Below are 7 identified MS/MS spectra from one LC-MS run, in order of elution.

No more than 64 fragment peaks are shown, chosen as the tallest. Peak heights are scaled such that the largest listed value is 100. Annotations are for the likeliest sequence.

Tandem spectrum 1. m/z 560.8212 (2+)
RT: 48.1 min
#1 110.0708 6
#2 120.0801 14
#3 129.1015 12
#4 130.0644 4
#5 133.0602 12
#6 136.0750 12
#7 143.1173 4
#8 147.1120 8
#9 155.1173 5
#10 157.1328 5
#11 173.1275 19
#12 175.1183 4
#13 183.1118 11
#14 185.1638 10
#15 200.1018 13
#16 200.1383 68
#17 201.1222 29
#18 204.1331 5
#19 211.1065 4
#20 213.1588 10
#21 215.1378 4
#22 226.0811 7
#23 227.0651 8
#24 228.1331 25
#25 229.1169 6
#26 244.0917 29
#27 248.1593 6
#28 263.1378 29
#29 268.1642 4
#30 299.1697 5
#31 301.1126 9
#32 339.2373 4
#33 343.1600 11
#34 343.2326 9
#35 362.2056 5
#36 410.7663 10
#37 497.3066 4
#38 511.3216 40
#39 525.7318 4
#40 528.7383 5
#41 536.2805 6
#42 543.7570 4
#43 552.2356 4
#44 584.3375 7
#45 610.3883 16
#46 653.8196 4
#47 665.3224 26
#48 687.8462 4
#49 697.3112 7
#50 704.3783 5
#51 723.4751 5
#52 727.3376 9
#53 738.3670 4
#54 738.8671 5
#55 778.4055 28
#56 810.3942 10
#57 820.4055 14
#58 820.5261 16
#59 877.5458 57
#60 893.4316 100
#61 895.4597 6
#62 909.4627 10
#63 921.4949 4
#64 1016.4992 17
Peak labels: y(1)-H2O at 129.1015, y(1) at 147.1120, b(2)-H2O at 226.0811, b(2)-NH3 at 227.0651, b(2) at 244.0917, internal GPI at 268.1642, b(3) at 301.1126, y(3) at 343.2326, y(8)^2 at 410.7663, y(5) at 511.3216, y(6) at 610.3883, y(7) at 723.4751, b(8) at 778.4055, y(8) at 820.5261, y(9) at 877.5458
Call: DQGPIVPAPVK [0.99]
Chemical formula: C51H85N13O15; Species: Homo sapiens; Neutral mass: 1119.628 Da; Order taken from the database: D1-Q2, P7-A8, P9-V10

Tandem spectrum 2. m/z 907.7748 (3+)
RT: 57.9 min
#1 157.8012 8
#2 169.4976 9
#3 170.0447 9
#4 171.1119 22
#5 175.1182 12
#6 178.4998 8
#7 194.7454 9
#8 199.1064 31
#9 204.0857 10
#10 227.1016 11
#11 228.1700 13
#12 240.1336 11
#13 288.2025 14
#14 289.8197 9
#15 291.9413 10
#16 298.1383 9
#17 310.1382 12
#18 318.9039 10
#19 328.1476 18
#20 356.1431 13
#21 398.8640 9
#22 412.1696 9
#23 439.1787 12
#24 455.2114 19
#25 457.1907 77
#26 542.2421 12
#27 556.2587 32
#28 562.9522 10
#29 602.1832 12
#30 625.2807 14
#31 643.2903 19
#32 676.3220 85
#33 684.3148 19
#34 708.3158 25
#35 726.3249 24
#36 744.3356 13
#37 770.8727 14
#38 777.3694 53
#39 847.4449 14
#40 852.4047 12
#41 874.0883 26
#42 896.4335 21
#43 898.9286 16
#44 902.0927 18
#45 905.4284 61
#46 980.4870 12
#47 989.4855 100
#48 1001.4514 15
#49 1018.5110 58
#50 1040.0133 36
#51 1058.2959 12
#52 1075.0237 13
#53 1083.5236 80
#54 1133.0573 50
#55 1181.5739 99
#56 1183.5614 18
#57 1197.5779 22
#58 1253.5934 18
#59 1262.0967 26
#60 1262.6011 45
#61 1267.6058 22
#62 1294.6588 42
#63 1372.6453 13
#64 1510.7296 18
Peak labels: a(2) at 171.1119, y(1) at 175.1182, b(2) at 199.1064, internal PE at 227.1016, internal PAE at 298.1383, b(3)-H2O at 310.1382, b(3) at 328.1476, internal PEE at 356.1431, b(4)-H2O at 439.1787, internal PEEV at 455.2114, b(4) at 457.1907, internal PEEVS at 542.2421, b(5) at 556.2587, b(6)-H2O at 625.2807, b(6) at 643.2903, y(6) at 676.3220, internal PAEEEK at 684.3148, b(7)-H2O at 726.3249, b(7) at 744.3356, b(14)^2 at 770.8727, y(7) at 777.3694, b(15)^2 at 852.4047, y(23)^3 at 874.0883, y(15)-H2O^2 at 896.4335, p-NH3^3 at 902.0927, y(8) at 905.4284, y(17)-H2O^2 at 980.4870, y(17)^2 at 989.4855, y(9) at 1018.5110, y(18)^2 at 1040.0133, y(19)^2 at 1083.5236, y(20)^2 at 1133.0573, y(10) at 1181.5739, y(21)^2 at 1197.5779, y(22)-NH3^2 at 1253.5934, y(22)^2 at 1262.0967, y(22)^2 iso1 at 1262.6011, y(11) at 1294.6588
Call: TPEEVSTPAEEEKLYLQTPTSSER [0.99]
Chemical formula: C116H185N29O46; Species: Homo sapiens; Neutral mass: 2720.303 Da; Order taken from the database: P8-K13, P19-E23

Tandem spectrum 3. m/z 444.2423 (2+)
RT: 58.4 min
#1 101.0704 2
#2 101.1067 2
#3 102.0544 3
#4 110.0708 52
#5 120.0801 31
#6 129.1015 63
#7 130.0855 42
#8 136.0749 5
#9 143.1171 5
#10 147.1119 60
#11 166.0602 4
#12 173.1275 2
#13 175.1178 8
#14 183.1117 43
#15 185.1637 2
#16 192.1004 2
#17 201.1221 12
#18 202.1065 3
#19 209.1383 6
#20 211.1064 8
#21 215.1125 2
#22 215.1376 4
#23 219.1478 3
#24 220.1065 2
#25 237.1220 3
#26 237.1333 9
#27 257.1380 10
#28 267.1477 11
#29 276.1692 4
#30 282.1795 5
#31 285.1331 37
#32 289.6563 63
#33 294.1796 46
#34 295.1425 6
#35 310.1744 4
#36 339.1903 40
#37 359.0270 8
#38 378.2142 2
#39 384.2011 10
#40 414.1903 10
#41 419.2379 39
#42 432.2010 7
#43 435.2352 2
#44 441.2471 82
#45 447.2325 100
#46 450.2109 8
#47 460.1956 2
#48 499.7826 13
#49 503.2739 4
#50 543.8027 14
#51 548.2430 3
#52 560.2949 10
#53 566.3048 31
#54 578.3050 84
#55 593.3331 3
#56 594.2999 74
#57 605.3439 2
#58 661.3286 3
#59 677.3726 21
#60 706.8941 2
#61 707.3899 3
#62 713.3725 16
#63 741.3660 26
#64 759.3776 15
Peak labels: a(1) at 101.1067, imm(F) at 120.0801, y(1)-H2O at 129.1015, y(1)-NH3 at 130.0855, y(1) at 147.1119, b(4)-H2O^2 at 215.1125, internal FF-CO at 267.1477, y(2)-H2O at 276.1692, y(2) at 294.1796, internal FF at 295.1425, a(4) at 419.2379, p-H2O^2 at 435.2352, y(3) at 441.2471, b(4) at 447.2325, a(5) at 566.3048, b(5) at 594.2999, a(6) at 713.3725, b(6) at 741.3660, y(6) at 759.3776
Call: KGNFFFK [0.95]
Chemical formula: C45H62N10O9; Species: Homo sapiens; Neutral mass: 886.470 Da; Order taken from the database: G2-F4

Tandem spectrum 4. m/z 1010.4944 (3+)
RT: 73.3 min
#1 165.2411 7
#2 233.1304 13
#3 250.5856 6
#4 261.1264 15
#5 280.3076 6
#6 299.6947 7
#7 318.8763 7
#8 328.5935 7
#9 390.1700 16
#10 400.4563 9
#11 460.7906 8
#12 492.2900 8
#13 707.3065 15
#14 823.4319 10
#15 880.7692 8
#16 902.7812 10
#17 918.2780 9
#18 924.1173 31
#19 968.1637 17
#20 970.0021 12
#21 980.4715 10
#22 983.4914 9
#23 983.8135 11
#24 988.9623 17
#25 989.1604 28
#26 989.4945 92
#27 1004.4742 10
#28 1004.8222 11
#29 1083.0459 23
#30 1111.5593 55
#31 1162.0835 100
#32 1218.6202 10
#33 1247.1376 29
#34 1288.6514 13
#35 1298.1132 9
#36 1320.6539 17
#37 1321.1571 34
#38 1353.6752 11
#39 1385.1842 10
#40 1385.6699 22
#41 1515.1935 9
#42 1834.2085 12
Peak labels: a(2) at 233.1304, b(2) at 261.1264, b(3) at 390.1700, y(4) at 492.2900, b(6) at 707.3065, y(14)^2 at 823.4319, y(24)^3 at 880.7692, y(17)^2 at 970.0021, p-CH4SO^3 at 989.1604, p-CH4SO^3 iso1 at 989.4945, p-H2O^3 at 1004.4742, p-NH3^3 at 1004.8222, y(19)^2 at 1083.0459, y(20)^2 at 1111.5593, y(21)^2 at 1162.0835, y(22)^2 at 1218.6202, y(23)^2 at 1247.1376, y(24)-CH4SO^2 at 1288.6514, y(24)^2 at 1320.6539, y(24)^2 iso1 at 1321.1571, y(25)^2 at 1385.1842
Call: M(+15.99)LEM(+15.99)GITGPEGHVLSRPEELEAEAVFR [0.90]
Chemical formula: C130H209N35O44S2; Species: Homo sapiens; Neutral mass: 3028.461 Da; Order taken from the database: M1-L2, P9-E10, G11-V13, L14-E23, A24-R27

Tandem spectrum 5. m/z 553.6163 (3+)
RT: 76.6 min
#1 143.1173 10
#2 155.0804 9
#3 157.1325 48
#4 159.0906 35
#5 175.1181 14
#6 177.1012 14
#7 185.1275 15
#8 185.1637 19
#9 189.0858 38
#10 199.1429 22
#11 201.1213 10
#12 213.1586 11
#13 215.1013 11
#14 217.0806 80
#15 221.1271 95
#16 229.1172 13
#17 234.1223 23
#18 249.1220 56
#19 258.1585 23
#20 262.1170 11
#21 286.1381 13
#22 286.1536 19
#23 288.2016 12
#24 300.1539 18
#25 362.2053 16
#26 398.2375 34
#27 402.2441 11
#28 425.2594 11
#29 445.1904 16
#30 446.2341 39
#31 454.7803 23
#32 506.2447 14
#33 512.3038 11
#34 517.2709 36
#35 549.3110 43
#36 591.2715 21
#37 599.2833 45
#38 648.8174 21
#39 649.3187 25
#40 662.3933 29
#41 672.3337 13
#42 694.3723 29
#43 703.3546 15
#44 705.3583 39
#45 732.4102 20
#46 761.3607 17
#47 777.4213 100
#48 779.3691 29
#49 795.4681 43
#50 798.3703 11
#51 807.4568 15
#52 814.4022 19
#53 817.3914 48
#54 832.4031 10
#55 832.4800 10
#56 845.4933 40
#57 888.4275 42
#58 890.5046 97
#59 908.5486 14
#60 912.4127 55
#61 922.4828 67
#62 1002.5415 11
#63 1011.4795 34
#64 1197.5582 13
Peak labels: imm(W) at 159.0906, y(2)-NH3 at 201.1213, b(2) at 215.1013, b(3) at 286.1381, y(5) at 446.2341, b(5) at 512.3038, y(6) at 517.2709, b(6) at 672.3337, y(7) at 703.3546, y(9) at 817.3914, y(10) at 888.4275
Call: VDAILC(+57.02)VAGGWAGGNAK [0.99]
Chemical formula: C72H115N21O22S; Species: Homo sapiens; Neutral mass: 1657.827 Da; Order taken from the database: V1-D2, G13-K17
Looks chimeric with: TFLVWVNEEDHLR, charge 3, m/z 553.28; its peaks: y(1) at 175.1181, b(2) at 249.1220, y(2) at 288.2016, b(3) at 362.2053, y(3) at 425.2594, y(6) at 798.3703, y(7) at 912.4127, y(8) at 1011.4795, y(9) at 1197.5582

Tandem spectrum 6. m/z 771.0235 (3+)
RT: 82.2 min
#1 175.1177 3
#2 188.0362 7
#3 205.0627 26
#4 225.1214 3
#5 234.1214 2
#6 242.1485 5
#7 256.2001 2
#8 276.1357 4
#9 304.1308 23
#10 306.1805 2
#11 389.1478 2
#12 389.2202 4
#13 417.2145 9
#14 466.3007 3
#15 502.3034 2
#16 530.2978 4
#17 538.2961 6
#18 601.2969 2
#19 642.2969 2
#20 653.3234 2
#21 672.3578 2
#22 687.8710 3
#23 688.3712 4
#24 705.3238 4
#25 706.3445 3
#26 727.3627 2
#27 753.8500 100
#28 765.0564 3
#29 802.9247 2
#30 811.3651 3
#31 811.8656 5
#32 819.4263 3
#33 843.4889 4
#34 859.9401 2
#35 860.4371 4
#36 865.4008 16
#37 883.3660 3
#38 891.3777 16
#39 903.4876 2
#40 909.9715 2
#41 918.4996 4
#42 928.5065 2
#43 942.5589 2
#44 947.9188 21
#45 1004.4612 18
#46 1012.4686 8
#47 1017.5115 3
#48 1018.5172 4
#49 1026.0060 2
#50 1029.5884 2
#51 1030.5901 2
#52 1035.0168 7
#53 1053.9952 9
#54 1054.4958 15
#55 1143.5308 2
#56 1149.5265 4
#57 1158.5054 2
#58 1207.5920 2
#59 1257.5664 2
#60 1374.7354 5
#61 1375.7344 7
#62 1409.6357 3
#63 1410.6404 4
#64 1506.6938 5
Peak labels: y(1) at 175.1177, b(2) at 205.0627, a(3) at 276.1357, b(3) at 304.1308, internal LC(+57.02)D at 389.1478, a(4) at 389.2202, b(4) at 417.2145, b(5)-CH4SO at 466.3007, a(5) at 502.3034, b(5) at 530.2978, y(4) at 538.2961, internal PPYHF at 642.2969, y(5) at 653.3234, y(11)^2 at 705.3238, y(12)^2 at 753.8500, y(13)^2 at 811.3651, y(13)^2 iso1 at 811.8656, y(7) at 865.4008, y(14)^2 at 891.3777, y(15)^2 at 947.9188, y(16)^2 at 1004.4612, y(8) at 1012.4686, y(17)^2 at 1053.9952, y(17)^2 iso1 at 1054.4958, y(9) at 1149.5265, y(11) at 1409.6357, y(11) iso1 at 1410.6404, y(12) at 1506.6938
Call: GM(+15.99)VLLC(+57.02)DPPYHFPDDLSYR [0.99]
Chemical formula: C104H151N25O31S2; Species: Homo sapiens; Neutral mass: 2310.049 Da; Order taken from the database: G1-M2, P9-Y10, P13-D14, L16-Y18

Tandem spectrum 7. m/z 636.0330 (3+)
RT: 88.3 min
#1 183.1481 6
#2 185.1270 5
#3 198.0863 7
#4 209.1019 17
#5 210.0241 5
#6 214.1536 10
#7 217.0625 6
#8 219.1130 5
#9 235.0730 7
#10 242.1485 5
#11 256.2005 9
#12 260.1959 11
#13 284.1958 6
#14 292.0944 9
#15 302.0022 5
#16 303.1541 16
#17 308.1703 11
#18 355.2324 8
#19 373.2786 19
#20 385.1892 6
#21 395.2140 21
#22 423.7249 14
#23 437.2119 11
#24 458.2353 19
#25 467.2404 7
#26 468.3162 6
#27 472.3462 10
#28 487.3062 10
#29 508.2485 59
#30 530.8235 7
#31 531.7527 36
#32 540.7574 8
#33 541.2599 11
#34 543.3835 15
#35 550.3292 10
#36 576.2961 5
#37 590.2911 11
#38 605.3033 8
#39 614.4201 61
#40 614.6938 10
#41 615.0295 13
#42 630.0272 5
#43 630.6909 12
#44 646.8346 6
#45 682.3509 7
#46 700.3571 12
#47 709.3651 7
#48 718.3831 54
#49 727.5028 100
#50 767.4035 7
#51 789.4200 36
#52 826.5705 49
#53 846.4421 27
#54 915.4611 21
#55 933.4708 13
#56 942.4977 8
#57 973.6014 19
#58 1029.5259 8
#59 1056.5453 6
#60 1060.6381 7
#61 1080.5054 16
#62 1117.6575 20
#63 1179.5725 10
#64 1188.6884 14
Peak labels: internal IA at 185.1270, b(2) at 209.1019, internal SM(+15.99)-H2O at 217.0625, internal SM(+15.99) at 235.0730, internal IAG at 242.1485, y(2) at 260.1959, internal VLA at 284.1958, internal GSM(+15.99) at 292.0944, b(6)^2 at 303.1541, b(3) at 308.1703, internal VLAA at 355.2324, y(3) at 373.2786, b(8)^2 at 395.2140, b(9)^2 at 423.7249, b(4) at 437.2119, b(10)-H2O^2 at 458.2353, b(10)^2 at 467.2404, y(4) at 472.3462, y(9)^2 at 487.3062, b(5) at 508.2485, y(10)^2 at 530.8235, b(11)-H2O^2 at 531.7527, b(11)^2 at 540.7574, y(5) at 543.3835, y(11)-H2O^2 at 550.3292, b(12)^2 at 590.2911, b(6) at 605.3033, y(6) at 614.4201, p-CH4SO^3 at 614.6938, p-CH4SO^3 iso1 at 615.0295, p-H2O^3 at 630.0272, b(13)^2 at 646.8346, b(14)^2 at 682.3509, b(7) at 718.3831, y(7) at 727.5028, b(16)^2 at 767.4035, b(8) at 789.4200, y(8) at 826.5705, b(9) at 846.4421, b(10)-H2O at 915.4611, b(10) at 933.4708, y(9) at 973.6014, y(10) at 1060.6381, b(11) at 1080.5054, y(11) at 1117.6575, b(12) at 1179.5725, y(12) at 1188.6884
Call: AHVEAPIAGSM(+15.99)VLAAVLLK [0.99]
Chemical formula: C86H148N22O24S; Species: Homo sapiens; Neutral mass: 1905.077 Da; Order taken from the database: A1-H2, L18-K19

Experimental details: organism=Homo sapiens. Peptides were generated by digestion with trypsin. Acquisition: HCD on Orbitrap Fusion Lumos.